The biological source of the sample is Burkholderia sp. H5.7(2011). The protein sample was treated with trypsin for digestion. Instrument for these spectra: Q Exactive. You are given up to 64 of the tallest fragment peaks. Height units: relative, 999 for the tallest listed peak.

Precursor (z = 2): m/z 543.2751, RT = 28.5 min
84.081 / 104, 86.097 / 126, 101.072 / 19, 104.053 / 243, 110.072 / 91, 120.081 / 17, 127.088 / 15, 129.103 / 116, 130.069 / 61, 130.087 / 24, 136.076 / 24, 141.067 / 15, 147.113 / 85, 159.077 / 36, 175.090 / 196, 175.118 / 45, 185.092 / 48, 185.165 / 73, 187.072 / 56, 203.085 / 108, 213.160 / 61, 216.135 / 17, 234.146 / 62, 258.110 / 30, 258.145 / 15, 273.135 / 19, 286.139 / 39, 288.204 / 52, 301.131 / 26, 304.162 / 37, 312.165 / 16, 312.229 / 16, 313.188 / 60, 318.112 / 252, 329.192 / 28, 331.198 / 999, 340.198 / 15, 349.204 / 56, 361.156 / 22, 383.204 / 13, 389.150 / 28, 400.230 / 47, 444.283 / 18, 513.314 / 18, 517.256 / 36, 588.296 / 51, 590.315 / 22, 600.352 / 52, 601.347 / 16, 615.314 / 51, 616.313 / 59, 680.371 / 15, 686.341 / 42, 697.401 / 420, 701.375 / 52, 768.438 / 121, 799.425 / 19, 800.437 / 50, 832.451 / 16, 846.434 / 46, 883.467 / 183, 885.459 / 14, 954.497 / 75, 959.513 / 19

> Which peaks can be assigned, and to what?
86.097 (imm. L/I); 104.053 (imm. M); 159.077 (internal AD-CO); 175.090 (a2); 175.118 (y1); 185.092 (internal PS); 187.072 (internal AD); 203.085 (b2); 258.110 (internal ADA); 312.165 (y3-NH3); 318.112 (b3); 329.192 (y3); 340.198 (y7-H2O(2+)); 349.204 (y7(2+)); 361.156 (a4); 383.204 (y4-NH3); 389.150 (b4); 400.230 (y4); 513.314 (y5); 600.352 (y6); 680.371 (y7-NH3); 697.401 (y7); 768.438 (y8); 883.467 (y9); 954.497 (y10)

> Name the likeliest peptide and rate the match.
MADAPSIAGPR [0.99]

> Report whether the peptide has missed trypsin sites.
Zero missed sites.

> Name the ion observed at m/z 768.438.
mz=768.438; ion=y8; description=the last 8 residues (APSIAGPR), charge 1+